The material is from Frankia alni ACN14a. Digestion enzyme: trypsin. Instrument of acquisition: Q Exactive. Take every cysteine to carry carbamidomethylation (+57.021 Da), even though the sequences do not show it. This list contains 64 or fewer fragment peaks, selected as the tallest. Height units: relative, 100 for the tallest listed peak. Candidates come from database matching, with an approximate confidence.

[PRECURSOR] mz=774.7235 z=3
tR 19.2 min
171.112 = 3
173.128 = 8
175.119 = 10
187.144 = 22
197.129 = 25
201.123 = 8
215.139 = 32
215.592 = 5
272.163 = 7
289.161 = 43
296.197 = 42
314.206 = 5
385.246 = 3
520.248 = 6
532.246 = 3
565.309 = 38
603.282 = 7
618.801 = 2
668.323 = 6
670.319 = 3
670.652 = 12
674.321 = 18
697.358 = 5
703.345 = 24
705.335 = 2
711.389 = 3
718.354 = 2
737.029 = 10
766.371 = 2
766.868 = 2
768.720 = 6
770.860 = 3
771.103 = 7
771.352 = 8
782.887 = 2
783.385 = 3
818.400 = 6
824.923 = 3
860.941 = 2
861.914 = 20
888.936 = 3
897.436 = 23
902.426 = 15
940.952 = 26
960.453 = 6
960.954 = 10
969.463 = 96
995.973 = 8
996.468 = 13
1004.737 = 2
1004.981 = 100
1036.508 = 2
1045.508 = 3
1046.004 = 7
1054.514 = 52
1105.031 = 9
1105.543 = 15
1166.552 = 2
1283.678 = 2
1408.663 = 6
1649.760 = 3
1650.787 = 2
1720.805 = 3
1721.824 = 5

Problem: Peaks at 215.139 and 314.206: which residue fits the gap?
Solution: The residue mass of valine (V) is 99.068, which matches the gap of 99.067.

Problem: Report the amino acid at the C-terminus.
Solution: R, that is, arginine.

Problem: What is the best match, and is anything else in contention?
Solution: LTVAGSASARPNGTHEVAAQDGGR - high, 99%

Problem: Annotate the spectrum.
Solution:
171.112	internal VA
173.128	internal TV-CO
175.119	y1
187.144	a2
197.129	b2-H2O
201.123	internal TV
215.139	b2
272.163	internal TVA
289.161	y3
296.197	b3-H2O
314.206	b3
385.246	b4
520.248	y10^2+
532.246	y5
603.282	y6
670.319	y21^3+
674.321	y7
703.345	y22^3+
737.029	y23^3+
766.868	b16-NH3^2+
768.720	precursor-H2O^3+
782.887	y15^2+
783.385	y15^2+ isotope
818.400	y16^2+
824.923	b17^2+
861.914	y17^2+
897.436	y18^2+
902.426	y9
940.952	y19^2+
960.453	y20-H2O^2+
960.954	y20-NH3^2+
969.463	y20^2+
995.973	y21-H2O^2+
996.468	y21-NH3^2+
1004.981	y21^2+
1045.508	y22-H2O^2+
1046.004	b22^2+
1054.514	y22^2+
1105.031	y23^2+
1283.678	b14
1408.663	y14